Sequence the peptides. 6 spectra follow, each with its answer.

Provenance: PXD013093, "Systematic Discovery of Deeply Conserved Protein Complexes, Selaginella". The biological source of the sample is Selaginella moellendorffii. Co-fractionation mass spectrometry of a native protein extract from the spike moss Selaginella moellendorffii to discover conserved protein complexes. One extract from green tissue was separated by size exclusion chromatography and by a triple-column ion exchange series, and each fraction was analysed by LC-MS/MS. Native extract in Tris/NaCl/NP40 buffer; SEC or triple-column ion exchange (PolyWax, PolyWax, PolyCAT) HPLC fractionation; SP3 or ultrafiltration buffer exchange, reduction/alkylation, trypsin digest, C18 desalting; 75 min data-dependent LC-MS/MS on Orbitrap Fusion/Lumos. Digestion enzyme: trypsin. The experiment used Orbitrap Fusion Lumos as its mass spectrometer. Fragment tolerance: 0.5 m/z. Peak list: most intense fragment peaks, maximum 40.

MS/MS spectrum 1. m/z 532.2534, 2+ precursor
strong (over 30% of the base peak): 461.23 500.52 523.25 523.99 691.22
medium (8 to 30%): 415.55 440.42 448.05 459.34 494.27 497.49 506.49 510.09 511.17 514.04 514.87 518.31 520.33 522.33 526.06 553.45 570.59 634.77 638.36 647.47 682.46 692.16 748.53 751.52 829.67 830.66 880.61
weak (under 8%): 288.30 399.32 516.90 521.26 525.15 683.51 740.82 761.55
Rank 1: SM[Oxidation]FELHQR [99%]
Formula: C45H70N14O14S
Precursor mass error: +0.5 ppm
Bond coverage: 5 of 7
Observed mass: 1062.492 Da
Stretches of unproven order: S1-M2, Q7-R8
Interpreted peaks: 440.42 = y3 | 553.45 = y4 | 682.46 = y5 | 829.67 = y6 | 415.55 = y6^2+ | 761.55 = b6 | 523.25 = precursor-H2O^2+ | 683.51 = y5 isotope | 830.66 = y6 isotope

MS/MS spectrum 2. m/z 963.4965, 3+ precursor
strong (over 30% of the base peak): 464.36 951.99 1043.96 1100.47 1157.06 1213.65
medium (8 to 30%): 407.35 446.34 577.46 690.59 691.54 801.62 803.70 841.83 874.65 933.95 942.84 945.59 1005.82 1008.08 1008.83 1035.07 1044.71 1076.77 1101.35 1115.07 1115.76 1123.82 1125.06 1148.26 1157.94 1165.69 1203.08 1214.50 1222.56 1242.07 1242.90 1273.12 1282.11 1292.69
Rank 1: GVAVTNTPDVLTDETADLAMALLLGTMR [90%]
Formula: C123H210N32O43S2
Precursor mass error: +0.2 ppm
Bond coverage: 10 of 27
Observed mass: 2887.468 Da
Stretches of unproven order: G1-V4, T5-T7, P8-L18, T26-R28
Interpreted peaks: 407.35 = y3 | 464.36 = y4 | 577.46 = y5 | 690.59 = y6 | 874.65 = y8 | 1005.82 = y9 | 1076.77 = y10 | 1123.82 = y21^2+ | 1282.11 = y24^2+ | 942.84 = b19^2+ | 1008.08 = b20^2+ | 1043.96 = b21^2+ | 1100.47 = b22^2+ | 1157.06 = b23^2+ | 1242.07 = b25^2+ | 446.34 = y4-H2O | 803.70 = y7 or y15^2+ | 691.54 = y6 isotope

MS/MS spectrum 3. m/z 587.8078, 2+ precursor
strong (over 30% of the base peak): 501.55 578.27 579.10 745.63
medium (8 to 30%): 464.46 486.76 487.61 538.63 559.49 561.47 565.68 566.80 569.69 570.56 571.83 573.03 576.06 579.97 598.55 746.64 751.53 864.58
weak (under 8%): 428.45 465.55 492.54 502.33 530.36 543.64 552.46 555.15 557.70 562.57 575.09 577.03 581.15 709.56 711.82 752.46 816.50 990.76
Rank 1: LASGTGEPLSSR [90%]
Formula: C48H83N15O19
Precursor mass error: +1.8 ppm
Bond coverage: 3 of 11
Observed mass: 1173.601 Da
Stretches of unproven order: L1-A2, S3-T5, G6-E7, P8-R12
Interpreted peaks: 559.49 = y5 | 745.63 = y7 | 990.76 = y10 | 598.55 = b7-H2O | 579.10 = precursor-H2O^2+ | 746.64 = y7 isotope

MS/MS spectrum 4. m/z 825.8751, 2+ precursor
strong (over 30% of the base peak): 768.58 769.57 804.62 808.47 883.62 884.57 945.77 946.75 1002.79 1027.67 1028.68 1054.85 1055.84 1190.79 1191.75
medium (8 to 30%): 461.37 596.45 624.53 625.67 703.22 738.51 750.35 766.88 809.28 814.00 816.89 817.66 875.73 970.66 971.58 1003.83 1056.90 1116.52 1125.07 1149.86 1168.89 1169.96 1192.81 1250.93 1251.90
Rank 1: FAEIYGSDPDFYAR [90%]
Formula: C77H103N17O24
Precursor mass error: -0.3 ppm
Bond coverage: 4 of 13
Observed mass: 1649.736 Da
Stretches of unproven order: F1-I4, D8-R14
Interpreted peaks: 883.62 = y7 | 970.66 = y8 | 1027.67 = y9 | 1190.79 = y10 | 461.37 = b4 | 624.53 = b5 | 768.58 = y6 or b7 | 816.89 = precursor-H2O^2+ | 884.57 = y7 isotope | 971.58 = y8 isotope | 1028.68 = y9 isotope | 1191.75 = y10 isotope

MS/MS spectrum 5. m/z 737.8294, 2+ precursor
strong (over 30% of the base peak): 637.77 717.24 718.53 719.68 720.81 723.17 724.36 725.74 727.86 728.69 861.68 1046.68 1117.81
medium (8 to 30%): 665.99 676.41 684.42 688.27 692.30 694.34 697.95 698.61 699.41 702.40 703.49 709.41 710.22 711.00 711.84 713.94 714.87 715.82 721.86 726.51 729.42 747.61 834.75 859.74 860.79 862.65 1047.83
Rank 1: NGGEAGQNAEDASVR [90%]
Formula: C56H91N21O26
Precursor mass error: -0.1 ppm
Bond coverage: 5 of 14
Observed mass: 1473.644 Da
Stretches of unproven order: N1-E4, G6-Q7, E10-R15
Interpreted peaks: 676.41 = y6 | 747.61 = y7 | 861.68 = y8 | 1046.68 = y10 | 1117.81 = y11 | 862.65 = y8 isotope | 1047.83 = y10 isotope

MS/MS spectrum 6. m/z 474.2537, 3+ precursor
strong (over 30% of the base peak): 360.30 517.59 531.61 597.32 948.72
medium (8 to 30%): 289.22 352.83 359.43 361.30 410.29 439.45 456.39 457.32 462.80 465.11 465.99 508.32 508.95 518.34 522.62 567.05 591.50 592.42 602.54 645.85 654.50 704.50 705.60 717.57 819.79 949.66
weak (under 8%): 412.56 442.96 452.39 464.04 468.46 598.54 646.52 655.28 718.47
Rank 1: KSFDLLDEIANR [99%]
Formula: C62H101N17O21
Precursor mass error: +2.4 ppm
Bond coverage: 6 of 11
Observed mass: 1419.739 Da
Stretches of unproven order: K1-L5, N11-R12
Interpreted peaks: 289.22 = y2 | 360.30 = y3 | 602.54 = y5 | 717.57 = y6 | 359.43 = y6^2+ | 591.50 = b5 | 704.50 = b6 | 352.83 = b6^2+ | 819.79 = b7 | 410.29 = b7^2+ | 948.72 = b8 | 531.61 = b9^2+ | 567.05 = b10^2+ | 456.39 = y4-NH3 | 522.62 = b9-H2O^2+ | 468.46 = precursor-H2O^3+ | 361.30 = y3 isotope | 592.42 = b5 isotope | 705.60 = b6 isotope | 718.47 = y6 isotope | 949.66 = b8 isotope